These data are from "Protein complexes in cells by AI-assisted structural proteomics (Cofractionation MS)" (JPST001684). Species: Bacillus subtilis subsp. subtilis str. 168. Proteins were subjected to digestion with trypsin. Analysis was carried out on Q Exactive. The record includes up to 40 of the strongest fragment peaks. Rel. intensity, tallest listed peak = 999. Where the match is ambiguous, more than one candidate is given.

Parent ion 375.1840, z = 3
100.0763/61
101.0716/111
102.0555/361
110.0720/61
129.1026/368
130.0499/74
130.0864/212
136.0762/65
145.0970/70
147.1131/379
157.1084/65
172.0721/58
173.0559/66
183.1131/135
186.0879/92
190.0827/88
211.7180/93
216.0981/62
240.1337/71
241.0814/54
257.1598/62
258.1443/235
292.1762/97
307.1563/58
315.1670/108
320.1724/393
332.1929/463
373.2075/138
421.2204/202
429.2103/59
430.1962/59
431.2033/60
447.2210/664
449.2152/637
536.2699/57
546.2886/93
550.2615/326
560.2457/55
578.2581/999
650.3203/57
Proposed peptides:
* RYEEVDGQK [secure, 99%]
Elemental formula: C47H74N14O18
Monoisotopic mass: 1122.5306 Da
Error: -0.3 ppm
Explained intensity: 84%
Bond coverage: 6 of 8
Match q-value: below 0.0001
Protein's organism: Bacillus subtilis
Measured neutral mass: 1122.530 Da
Order not shown by the fragments: R1-Y2, G7-Q8
Fragment ions:
imm Q: 101.07
imm E: 102.06
y1-H2O: 129.10
y1-NH3: 130.09
imm Y: 136.08
y1: 147.11
internal-DG: 173.06
internal-GQ: 186.09
y2-H2O: 257.16
y2-NH3: 258.14
a2: 292.18
y3-NH3: 315.17
b2: 320.17
y3: 332.19
a3: 421.22
y4-H2O: 429.21
y4-NH3: 430.20
b3-H2O: 431.20
y4: 447.22
b3: 449.22
y5: 546.29
a4: 550.26
b4-H2O: 560.25
b4: 578.26